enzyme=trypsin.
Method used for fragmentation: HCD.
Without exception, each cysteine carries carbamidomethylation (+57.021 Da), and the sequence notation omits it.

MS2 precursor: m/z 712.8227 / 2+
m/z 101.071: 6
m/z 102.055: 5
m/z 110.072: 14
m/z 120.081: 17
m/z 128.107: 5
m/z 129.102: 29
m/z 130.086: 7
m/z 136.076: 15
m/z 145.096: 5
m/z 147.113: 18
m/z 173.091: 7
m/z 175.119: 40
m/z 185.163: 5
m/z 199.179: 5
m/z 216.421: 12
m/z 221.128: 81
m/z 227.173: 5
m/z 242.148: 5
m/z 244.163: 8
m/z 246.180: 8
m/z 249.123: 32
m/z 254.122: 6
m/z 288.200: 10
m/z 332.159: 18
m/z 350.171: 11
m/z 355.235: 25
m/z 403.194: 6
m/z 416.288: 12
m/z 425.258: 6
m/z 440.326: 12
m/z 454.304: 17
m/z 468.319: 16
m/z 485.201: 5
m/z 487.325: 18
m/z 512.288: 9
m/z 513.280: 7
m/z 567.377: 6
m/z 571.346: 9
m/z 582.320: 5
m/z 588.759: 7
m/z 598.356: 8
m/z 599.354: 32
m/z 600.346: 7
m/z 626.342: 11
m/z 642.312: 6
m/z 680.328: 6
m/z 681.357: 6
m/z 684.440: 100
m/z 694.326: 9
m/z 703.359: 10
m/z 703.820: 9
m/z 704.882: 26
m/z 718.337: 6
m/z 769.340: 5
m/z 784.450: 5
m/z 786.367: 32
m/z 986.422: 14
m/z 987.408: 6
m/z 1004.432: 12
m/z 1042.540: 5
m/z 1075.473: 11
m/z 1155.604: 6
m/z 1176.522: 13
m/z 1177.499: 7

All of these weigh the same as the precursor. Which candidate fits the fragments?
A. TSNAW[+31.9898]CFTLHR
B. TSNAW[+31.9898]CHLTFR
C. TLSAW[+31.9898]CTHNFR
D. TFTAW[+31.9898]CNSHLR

Answer: D

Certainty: 90%
Explained peaks: 175.119 y1 +R, 288.200 y2 +L, 425.258 y3 +H, 512.288 y4 +S, 626.342 y5 +N, 786.367 y6 +C, 1004.432 y7 +W[+31.9898], 1075.473 y8 +A, 1176.522 y9 +T, 588.759 y9^2+, 249.123 b2 +TF, 350.171 b3 +T, 769.340 y6-NH3, 986.422 y7-H2O, 987.408 y7-NH3, 332.159 b3-H2O, 403.194 b4-H2O, 221.128 a2, 703.820 prec-H2O^2+, 145.096 int. TA-CO, 173.091 int. TA, 110.072 H immonium, 120.081 F immonium